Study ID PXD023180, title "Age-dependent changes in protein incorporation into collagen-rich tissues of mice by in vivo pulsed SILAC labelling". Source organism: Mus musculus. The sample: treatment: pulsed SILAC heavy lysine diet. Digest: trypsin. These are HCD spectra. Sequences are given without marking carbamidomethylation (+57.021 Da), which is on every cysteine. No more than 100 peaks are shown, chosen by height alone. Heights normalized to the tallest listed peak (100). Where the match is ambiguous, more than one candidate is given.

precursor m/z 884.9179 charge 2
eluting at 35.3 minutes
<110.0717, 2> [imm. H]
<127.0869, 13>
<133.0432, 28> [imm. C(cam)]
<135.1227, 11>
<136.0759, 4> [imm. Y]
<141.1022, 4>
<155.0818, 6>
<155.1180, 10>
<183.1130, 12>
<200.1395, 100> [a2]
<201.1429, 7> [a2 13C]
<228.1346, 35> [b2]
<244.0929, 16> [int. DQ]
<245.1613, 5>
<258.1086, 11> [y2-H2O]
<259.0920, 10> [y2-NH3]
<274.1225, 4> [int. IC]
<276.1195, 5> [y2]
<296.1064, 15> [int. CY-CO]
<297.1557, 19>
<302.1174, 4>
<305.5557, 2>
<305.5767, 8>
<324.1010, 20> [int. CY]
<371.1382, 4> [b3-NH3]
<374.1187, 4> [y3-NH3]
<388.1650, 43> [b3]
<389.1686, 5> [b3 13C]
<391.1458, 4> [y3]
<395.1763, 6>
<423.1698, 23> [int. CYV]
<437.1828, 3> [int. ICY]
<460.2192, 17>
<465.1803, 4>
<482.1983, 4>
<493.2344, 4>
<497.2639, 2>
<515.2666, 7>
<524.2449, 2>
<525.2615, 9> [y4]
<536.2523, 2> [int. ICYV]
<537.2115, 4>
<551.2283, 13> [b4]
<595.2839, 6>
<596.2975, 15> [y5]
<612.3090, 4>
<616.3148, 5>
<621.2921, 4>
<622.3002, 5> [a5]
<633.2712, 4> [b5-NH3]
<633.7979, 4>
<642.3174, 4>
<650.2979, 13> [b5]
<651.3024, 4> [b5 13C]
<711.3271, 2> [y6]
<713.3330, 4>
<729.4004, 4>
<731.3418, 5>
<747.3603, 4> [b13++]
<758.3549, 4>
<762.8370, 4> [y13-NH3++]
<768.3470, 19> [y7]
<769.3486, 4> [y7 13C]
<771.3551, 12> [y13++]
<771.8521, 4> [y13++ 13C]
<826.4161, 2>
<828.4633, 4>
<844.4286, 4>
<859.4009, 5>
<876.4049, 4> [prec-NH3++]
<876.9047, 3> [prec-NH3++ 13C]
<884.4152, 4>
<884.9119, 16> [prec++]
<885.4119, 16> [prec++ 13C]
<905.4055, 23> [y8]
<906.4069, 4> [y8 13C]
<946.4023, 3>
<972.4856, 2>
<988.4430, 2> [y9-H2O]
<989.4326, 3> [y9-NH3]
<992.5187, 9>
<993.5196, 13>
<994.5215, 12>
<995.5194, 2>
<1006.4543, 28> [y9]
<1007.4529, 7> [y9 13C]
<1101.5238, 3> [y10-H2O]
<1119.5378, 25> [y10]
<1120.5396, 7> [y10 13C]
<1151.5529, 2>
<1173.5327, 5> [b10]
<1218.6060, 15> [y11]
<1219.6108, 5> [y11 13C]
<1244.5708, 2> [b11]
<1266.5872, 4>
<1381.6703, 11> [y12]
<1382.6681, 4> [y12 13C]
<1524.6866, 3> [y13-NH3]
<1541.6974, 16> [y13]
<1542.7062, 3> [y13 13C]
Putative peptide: NICYVITHGDAK[Label:13C(6)]DQE (very high)
Modified residues: a heavy SILAC label on K12
Chemical formula: C68[13C]6H115N21O27S
Share of listed intensity explained: 72%
Bond coverage: 12 of 14
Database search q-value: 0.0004
Neutral mass: 1767.821 Da
Order not fixed by the main ion series: N1-I2, Q14-E15